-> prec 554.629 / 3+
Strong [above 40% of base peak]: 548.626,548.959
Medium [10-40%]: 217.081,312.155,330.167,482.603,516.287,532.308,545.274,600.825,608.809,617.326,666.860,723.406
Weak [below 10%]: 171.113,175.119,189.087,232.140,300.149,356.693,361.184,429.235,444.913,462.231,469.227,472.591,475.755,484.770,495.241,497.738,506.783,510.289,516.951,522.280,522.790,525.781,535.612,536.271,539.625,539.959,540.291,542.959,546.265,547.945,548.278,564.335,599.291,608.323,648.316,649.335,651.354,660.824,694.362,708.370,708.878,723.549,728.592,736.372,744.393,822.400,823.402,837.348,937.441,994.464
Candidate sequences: {"DTLVQHQKIHTGER": "very high, 99%"}
Mods: none
Formula: C70H116N24O23
Theoretical neutral mass: 1660.8645 Da
Order taken from the database: Q5-H6, G12-E13
Matched peaks: {"y1": 175.119, "y3": 361.184, "y4": 462.231, "y5": 599.291, "y5^2": 300.149, "y6^2": 356.693, "y8^2": 484.770, "y10^2": 617.326, "y11^2": 666.860, "y11^3": 444.913, "y12^2": 723.406, "y12^3": 482.603, "y13^3": 516.287, "b2": 217.081, "b3": 330.167, "b4": 429.235, "b6": 694.362, "b7": 822.400, "b8^2": 475.755, "b9^2": 532.308, "b10^2": 600.825, "b11^2": 651.354, "b13^2": 744.393, "y10-18^2": 608.323, "y10-17^2": 608.809, "b3-18": 312.155, "a2": 189.087, "parent-18^3": 548.626, "parent-17^3": 548.959, "internal-QHQK": 522.280}

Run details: Sample details: run type: standard. Fragmentation by HCD. Sample: chemically synthesised peptides.